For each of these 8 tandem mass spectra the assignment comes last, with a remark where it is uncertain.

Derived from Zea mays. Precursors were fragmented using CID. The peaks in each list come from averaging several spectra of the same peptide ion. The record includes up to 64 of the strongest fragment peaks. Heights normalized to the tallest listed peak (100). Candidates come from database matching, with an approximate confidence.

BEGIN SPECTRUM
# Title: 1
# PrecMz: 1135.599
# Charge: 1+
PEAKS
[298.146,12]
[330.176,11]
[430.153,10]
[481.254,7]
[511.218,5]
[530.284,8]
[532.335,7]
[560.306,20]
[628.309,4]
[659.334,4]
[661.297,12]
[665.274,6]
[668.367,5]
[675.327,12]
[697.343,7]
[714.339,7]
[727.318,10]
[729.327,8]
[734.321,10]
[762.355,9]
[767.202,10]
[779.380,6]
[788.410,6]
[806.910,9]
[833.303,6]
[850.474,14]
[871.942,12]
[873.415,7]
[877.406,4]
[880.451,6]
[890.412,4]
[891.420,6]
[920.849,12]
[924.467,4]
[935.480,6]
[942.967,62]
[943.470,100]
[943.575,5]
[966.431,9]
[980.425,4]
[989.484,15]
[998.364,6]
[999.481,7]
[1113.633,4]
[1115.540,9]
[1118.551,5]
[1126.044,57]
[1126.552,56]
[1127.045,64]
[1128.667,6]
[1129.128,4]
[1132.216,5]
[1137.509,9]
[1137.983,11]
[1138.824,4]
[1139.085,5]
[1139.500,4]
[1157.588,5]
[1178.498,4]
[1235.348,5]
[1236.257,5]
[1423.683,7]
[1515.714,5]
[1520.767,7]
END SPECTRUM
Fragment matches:
y(5): 560.31
y(6) +D: 675.33
y(7) +L: 788.41
y(8) +F: 935.48
b(7): 762.36
b(8) +Q: 890.41
b(9) +V: 989.48
precursor-NH3: 1118.55
Assignment: VTFLDDAQVK (confidence 0.90)
Mods: none
Share of listed intensity explained: 10%

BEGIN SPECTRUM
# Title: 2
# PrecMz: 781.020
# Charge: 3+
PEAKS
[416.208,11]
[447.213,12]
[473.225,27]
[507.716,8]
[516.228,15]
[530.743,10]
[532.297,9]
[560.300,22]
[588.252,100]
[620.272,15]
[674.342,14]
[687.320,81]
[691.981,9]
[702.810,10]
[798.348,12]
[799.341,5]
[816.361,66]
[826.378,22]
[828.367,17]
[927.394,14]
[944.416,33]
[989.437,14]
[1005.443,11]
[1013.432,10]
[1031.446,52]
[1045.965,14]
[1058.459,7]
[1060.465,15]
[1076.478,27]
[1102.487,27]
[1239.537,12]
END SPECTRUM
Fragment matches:
y(4): 416.21
y(5) +G: 473.23
y(6) +N(+0.98): 588.25
y(7) +V: 687.32
y(8) +E: 816.36
y(9) +Q: 944.42
y(10) +S: 1031.45
y(10)(2+): 516.23
y(11) +A: 1102.49
y(20)(2+): 1045.97
b(4): 447.21
b(5) +L: 560.30
b(6) +N: 674.34
b(9) +TDD: 1005.44
b(10) +A: 1076.48
b(11) +Y: 1239.54
y(8)-H2O: 798.35
y(8)-NH3: 799.34
y(9)-NH3: 927.39
y(10)-H2O: 1013.43
y(10)-NH3(2+): 507.72
b(10)-H2O: 1058.46
a(5): 532.30
Assignment: YSPVLNTDDAYASQEVN(+0.98)GPDGK (confidence 0.99)
Mods: deamidation on N17
Share of listed intensity explained: 84%

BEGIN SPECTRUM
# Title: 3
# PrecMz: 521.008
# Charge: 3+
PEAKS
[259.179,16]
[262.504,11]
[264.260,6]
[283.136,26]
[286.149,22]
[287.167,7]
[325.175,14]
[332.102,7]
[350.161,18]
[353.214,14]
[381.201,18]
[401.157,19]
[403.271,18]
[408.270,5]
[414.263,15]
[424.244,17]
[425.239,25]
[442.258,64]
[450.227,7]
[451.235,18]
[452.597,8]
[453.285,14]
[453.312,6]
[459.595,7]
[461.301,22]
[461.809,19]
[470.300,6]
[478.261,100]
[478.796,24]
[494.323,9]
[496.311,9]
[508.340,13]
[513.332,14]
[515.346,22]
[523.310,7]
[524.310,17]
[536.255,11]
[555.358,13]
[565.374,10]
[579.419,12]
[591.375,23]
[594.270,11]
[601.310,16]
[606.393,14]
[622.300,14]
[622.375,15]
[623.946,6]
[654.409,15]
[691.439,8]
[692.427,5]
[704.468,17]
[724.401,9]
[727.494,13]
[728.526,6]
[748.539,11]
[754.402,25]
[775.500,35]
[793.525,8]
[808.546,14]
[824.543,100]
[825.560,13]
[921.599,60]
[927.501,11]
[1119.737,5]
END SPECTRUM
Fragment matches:
y(5): 515.35
y(7) +LV: 727.49
y(8) +P: 824.54
y(9) +P: 921.60
y(9)(2+): 461.30
y(11) +VV: 1119.74
b(5): 442.26
b(4)-H2O: 353.21
b(5)-H2O: 424.24
b(6)-H2O: 523.31
b(7)-H2O: 622.38
a(5): 414.26
int(PLVLA): 494.32
int(PPLVLA): 591.38
y(9)(2+) isotope: 461.81
Assignment: VTVAAVVPPLVLALAK (confidence 0.90)
Mods: none
Share of listed intensity explained: 35%

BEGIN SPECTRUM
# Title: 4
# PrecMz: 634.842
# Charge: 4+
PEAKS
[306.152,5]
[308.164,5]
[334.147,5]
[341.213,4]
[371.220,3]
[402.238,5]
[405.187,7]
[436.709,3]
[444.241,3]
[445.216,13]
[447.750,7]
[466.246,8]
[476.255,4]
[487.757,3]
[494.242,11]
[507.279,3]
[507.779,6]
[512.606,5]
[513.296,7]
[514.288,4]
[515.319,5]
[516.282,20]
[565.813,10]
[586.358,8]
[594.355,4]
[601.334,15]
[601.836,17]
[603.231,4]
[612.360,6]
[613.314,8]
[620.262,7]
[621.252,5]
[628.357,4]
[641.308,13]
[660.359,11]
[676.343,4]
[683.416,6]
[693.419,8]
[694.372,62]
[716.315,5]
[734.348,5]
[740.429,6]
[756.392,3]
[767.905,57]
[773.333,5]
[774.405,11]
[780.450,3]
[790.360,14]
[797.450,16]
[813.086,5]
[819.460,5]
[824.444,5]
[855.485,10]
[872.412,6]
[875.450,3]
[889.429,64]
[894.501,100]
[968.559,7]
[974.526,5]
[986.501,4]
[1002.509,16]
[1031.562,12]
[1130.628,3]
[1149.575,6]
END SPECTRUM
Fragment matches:
y(3) +LNR: 402.24
y(4) +I: 515.32
y(5) +A: 586.36
y(6) +P: 683.42
y(7) +G: 740.43
y(8) +G: 797.45
y(9) +P: 894.50
y(9)(2+): 447.75
y(10) +H: 1031.56
y(10)(2+): 516.28
y(11) +V: 1130.63
y(11)(2+): 565.81
y(12)(2+) +A: 601.33
y(13)(2+) +W: 694.37
y(14)(2+) +F: 767.91
y(15)(2+) +I: 824.44
y(20)(3+): 756.39
y(22)(3+) +GI: 813.09
b(5): 513.30
b(6) +F: 660.36
b(7) +N: 774.41
b(8) +D: 889.43
b(8)(2+): 445.22
b(9) +I: 1002.51
b(10) +F: 1149.58
b(8)-NH3: 872.41
b(8)-NH3(2+): 436.71
a(9): 974.53
int(FW-CO): 306.15
int(AVH): 308.16
int(FW): 334.15
int(ILN): 341.21
int(FWA): 405.19
int(WAVH): 494.24
y(12)(2+) isotope: 601.84
Assignment: VGIKDFNDIFWAVHPGGPAILNR (confidence 0.99)
Mods: none
Share of listed intensity explained: 77%

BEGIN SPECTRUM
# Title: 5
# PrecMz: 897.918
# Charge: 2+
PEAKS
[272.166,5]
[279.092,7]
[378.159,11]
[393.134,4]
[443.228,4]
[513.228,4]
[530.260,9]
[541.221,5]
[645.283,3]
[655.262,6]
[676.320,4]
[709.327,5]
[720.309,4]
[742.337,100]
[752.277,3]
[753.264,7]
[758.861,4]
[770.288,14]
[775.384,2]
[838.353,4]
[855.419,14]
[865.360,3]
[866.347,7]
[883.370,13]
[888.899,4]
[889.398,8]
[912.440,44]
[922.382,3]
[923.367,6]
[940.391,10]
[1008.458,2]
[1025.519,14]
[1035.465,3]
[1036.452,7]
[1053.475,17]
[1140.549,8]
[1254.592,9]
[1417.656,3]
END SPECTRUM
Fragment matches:
y(2) +PR: 272.17
y(4) +GN: 443.23
y(5) +S: 530.26
y(6) +D: 645.28
y(7) +P: 742.34
y(8) +L: 855.42
y(9) +G: 912.44
y(10) +L: 1025.52
y(11) +D: 1140.55
y(12) +N: 1254.59
y(13) +Y: 1417.66
y(13)(2+): 709.33
y(14)(2+) +V: 758.86
b(2) +YD: 279.09
b(3) +V: 378.16
b(4) +Y: 541.22
b(5) +N: 655.26
b(6) +D: 770.29
b(7) +L: 883.37
b(8) +G: 940.39
b(9) +L: 1053.48
b(6)-H2O: 752.28
b(6)-NH3: 753.26
b(7)-H2O: 865.36
b(7)-NH3: 866.35
b(8)-H2O: 922.38
b(8)-NH3: 923.37
b(9)-H2O: 1035.47
b(9)-NH3: 1036.45
a(4): 513.23
precursor-H2O(2+): 888.90
precursor-NH3(2+): 889.40
int(YND): 393.13
Assignment: YDVYNDLGLPDSGNPR (confidence 0.99)
Mods: none
Share of listed intensity explained: 96%

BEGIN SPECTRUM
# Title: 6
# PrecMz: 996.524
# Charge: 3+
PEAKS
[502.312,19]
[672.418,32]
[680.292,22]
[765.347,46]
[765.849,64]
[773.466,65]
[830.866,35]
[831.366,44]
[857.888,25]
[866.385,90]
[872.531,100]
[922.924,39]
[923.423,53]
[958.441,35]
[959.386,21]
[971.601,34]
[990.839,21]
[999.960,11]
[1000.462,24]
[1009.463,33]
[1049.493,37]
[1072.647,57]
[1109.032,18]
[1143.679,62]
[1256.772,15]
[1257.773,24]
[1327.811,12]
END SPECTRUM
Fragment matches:
y(4): 502.31
y(6) +VA: 672.42
y(7) +T: 773.47
y(8) +V: 872.53
y(9) +V: 971.60
y(10) +T: 1072.65
y(11) +A: 1143.68
y(12) +I: 1256.77
y(13) +A: 1327.81
b(8): 959.39
b(12)(2+): 680.29
b(14)(2+) +LG: 765.35
b(15)(2+) +M: 830.87
b(16)(2+) +A: 866.39
b(17)(2+) +I: 922.92
b(18)(2+) +A: 958.44
b(19)-H2O(2+): 999.96
b(19)-NH3(2+): 1000.46
b(20)-H2O(2+): 1049.49
precursor-NH3(3+): 990.84
b(14)(2+) isotope: 765.85
b(15)(2+) isotope: 831.37
b(17)(2+) isotope: 923.42
Assignment: YMQQHGDVELSALGMAIATVVTVAEILK (confidence 0.90)
Mods: none
Share of listed intensity explained: 90%

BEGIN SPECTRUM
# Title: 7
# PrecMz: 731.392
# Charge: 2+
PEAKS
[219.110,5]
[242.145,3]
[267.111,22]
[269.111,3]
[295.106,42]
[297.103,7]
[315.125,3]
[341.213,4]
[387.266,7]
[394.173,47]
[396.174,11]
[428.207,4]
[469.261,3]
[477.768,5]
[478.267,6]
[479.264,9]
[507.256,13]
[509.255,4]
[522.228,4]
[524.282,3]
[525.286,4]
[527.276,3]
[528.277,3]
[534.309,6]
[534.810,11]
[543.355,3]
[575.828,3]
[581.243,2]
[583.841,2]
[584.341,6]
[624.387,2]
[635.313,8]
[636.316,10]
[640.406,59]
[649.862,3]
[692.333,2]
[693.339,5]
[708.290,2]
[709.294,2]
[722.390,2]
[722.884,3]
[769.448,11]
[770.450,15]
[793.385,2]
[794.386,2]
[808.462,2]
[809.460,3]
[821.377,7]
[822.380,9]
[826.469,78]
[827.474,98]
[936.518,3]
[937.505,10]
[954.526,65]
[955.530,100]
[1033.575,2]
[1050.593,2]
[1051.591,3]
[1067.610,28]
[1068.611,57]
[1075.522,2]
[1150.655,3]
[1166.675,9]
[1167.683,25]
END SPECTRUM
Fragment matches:
y(3) +VIR: 387.27
y(5) +GV: 543.36
y(6) +P: 640.41
y(7) +E: 769.45
y(8) +G: 826.47
y(9) +Q(+0.98): 955.53
y(9)(2+): 478.27
y(10) +I: 1068.61
y(10)(2+): 534.81
y(11) +V: 1167.68
y(11)(2+): 584.34
y(12)(2+) +M: 649.86
b(2) +YM: 295.11
b(3) +V: 394.17
b(4) +I: 507.26
b(5) +Q(+0.98): 636.32
b(6) +G: 693.34
b(7) +E: 822.38
b(10) +PGV: 1075.52
y(8)-H2O: 808.46
y(8)-NH3: 809.46
y(9)-H2O: 937.51
y(9)-H2O(2+): 469.26
y(10)-H2O: 1050.59
y(10)-NH3: 1051.59
y(11)-NH3: 1150.66
y(11)-NH3(2+): 575.83
a(2): 267.11
a(4): 479.26
a(7): 794.39
precursor-H2O(2+): 722.39
precursor-NH3(2+): 722.88
Assignment: YMVIQ(+0.98)GEPGVVIR (confidence 0.99)
Mods: deamidation on Q5
Share of listed intensity explained: 64%

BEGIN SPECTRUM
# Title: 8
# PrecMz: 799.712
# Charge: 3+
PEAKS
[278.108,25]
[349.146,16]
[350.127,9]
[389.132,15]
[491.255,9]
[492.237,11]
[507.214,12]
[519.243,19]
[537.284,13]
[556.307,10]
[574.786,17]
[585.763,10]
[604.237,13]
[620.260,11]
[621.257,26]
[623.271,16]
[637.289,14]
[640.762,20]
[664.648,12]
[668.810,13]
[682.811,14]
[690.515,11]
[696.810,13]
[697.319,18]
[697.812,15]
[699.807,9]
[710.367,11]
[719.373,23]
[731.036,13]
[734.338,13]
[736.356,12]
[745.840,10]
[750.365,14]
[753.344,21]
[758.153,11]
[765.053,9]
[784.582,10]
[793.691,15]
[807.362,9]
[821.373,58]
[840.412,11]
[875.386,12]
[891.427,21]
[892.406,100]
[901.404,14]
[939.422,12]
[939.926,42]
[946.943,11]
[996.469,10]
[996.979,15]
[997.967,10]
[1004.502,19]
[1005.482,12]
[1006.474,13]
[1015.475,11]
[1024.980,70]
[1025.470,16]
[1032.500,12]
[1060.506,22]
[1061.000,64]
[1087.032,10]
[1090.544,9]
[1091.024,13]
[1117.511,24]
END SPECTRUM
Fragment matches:
y(4): 507.21
y(5) +N: 621.26
y(6) +L: 734.34
y(7) +S: 821.37
y(8) +A: 892.41
y(9) +I: 1005.48
y(13)(2+): 750.37
y(16)(2+) +MFT: 939.93
y(17)(2+) +L: 996.47
y(18)(2+) +G: 1024.98
y(19)(2+) +A: 1060.51
y(20)(2+) +N: 1117.51
b(2) +YN: 278.11
b(3) +A: 349.15
b(5) +GL: 519.24
b(12)(2+): 696.81
b(13)(2+) +I: 753.34
y(5)-NH3: 604.24
y(8)-NH3: 875.39
b(4)-NH3: 389.13
a(5): 491.26
precursor-H2O(3+): 793.69
b(12)(2+) isotope: 697.32
b(12)(2+) 2nd isotope: 697.81
y(17)(2+) isotope: 996.98
y(9) isotope: 1006.47
y(18)(2+) isotope: 1025.47
Assignment: YNAGLMFTHEDLIASLNMNN(+0.98)K (confidence 0.55); else YNAGLMFTHEDLIASLNMN(+0.98)NK (confidence 0.40)
Same sequence; the site is what is uncertain.